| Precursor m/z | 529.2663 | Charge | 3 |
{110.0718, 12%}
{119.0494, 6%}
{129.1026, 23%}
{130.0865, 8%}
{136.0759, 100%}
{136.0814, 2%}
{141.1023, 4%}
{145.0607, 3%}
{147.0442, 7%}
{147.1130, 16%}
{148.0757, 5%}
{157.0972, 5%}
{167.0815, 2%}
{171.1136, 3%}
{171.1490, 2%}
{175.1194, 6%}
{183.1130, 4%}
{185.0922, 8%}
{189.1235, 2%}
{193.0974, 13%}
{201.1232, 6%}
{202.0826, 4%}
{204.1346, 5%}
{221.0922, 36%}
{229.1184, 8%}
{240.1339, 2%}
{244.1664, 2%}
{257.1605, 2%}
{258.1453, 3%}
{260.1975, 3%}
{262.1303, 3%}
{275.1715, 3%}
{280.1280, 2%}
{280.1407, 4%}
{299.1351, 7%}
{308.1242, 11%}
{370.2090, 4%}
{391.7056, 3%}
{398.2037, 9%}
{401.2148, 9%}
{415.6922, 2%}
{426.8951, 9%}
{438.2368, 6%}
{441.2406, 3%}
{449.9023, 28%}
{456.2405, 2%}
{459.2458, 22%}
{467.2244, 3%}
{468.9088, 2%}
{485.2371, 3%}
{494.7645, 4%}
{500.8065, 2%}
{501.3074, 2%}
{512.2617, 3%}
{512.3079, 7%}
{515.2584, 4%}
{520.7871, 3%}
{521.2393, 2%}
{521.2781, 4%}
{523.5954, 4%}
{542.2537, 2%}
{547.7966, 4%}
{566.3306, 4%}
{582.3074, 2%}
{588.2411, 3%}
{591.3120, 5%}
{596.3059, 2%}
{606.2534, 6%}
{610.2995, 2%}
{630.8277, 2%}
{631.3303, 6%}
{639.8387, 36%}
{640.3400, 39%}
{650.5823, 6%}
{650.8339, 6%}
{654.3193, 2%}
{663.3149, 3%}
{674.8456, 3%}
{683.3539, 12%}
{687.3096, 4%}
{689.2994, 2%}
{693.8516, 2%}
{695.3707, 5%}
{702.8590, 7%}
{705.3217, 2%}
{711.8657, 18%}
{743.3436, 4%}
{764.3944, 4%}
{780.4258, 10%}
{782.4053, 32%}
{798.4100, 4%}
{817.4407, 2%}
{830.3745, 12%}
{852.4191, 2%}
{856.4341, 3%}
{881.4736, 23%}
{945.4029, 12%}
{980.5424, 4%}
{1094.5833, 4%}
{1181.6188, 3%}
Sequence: YGSPSNVVSEKYQK
Certainty: very high
Chemical formula: C70H108N18O24; Theoretical neutral mass: 1584.7784 Da; Error: -0.8 ppm; Bond coverage: 13 of 13; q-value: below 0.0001; Precursor neutral mass: 1584.777 Da; Order taken from the database: none
Explained peaks: 136.08: Imm-Y, 640.34: y11 2+ isotope, 221.09: b2, 639.84: y11 2+, 782.41: y6, 129.10: y1-H2O, 881.47: y7, 711.87: y13 2+, 147.11: y1, 193.10: a2, 683.35: y12 2+, 308.12: b3, 426.90: y11 3+, 398.20: int(PSNV), 130.09: y1-NH3, 185.09: int(SP), 702.86: y13-H2O 2+, 299.14: int(PSN), 631.33: y11-NH3 2+, 438.24: y3, 606.25: b6, 157.10: int(SP-CO), 695.37: y5, 591.31: y10 2+, 980.54: y8, 566.33: y4, 547.80: y9 2+, 687.31: b7-H2O, 1094.58: y9, 523.60: precursor-NH3 3+, 202.08: int(SN), 764.39: y6-H2O, 275.17: y2, 145.06: int(GS), 391.71: y6 2+, 258.15: y2-NH3, 588.24: b6-H2O, 674.85: y12-NH3 2+, 1181.62: y10, 441.24: y7 2+, 280.13: a3, 167.08: int(SP-H2O), 582.31: y10-H2O 2+, 705.32: b7, 257.16: y2-H2O, 630.83: y11-H2O 2+

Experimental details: The biological material was derived from Drosophila melanogaster. Experimental condition: strain: S2R+; material: cells; genotype: control knockdown (lacZ dsRNA). The enzyme used for digestion was trypsin. Instrument: Q Exactive Plus, HCD.